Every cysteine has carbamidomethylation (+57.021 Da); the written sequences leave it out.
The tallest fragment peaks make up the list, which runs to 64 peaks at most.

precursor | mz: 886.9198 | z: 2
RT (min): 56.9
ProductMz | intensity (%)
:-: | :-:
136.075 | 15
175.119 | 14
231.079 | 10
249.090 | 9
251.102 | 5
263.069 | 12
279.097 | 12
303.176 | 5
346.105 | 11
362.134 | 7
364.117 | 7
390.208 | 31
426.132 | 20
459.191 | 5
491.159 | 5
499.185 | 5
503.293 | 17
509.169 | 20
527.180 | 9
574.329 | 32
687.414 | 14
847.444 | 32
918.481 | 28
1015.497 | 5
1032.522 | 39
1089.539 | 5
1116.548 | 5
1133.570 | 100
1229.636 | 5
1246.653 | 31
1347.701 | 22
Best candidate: YDM(ox)TLTNACIALSQR
How sure: almost certain, 99%
Alternatives: none
PTMs: oxidation on M3
Share of listed intensity explained: 97%
From protein: Leukotriene A-4 hydrolase (LTA4H, P09960)
Residues: 461-475
Species: Homo sapiens
Peak annotations: 136.075 imm. Y | 175.119 y1 | 231.079 int(M(ox)T-18) | 249.090 int(M(ox)T) | 251.102 a2 | 263.069 int(DM(ox)) | 279.097 b2 | 303.176 y2 | 346.105 int(DM(ox)T-18) | 362.134 b3-64 | 364.117 int(DM(ox)T) | 390.208 y3 | 426.132 b3 | 499.185 a4 | 503.293 y4 | 509.169 b4-18 | 527.180 b4 | 574.329 y5 | 687.414 y6 | 847.444 y7 | 918.481 y8 | 1015.497 y9-17 | 1032.522 y9 | 1116.548 y10-17 | 1133.570 y10 | 1229.636 y11-17 | 1246.653 y11 | 1347.701 y12

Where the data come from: Sample source (organism): Homo sapiens. Recorded for this sample: clinical group: histologically normal; time: adult; material: B cells; extract: basic reversed-phase peptide fractionation; method: basic reversed-phase fractionation, LTQ Orbitrap Elite; fraction: 18. Fragmentation was carried out by HCD.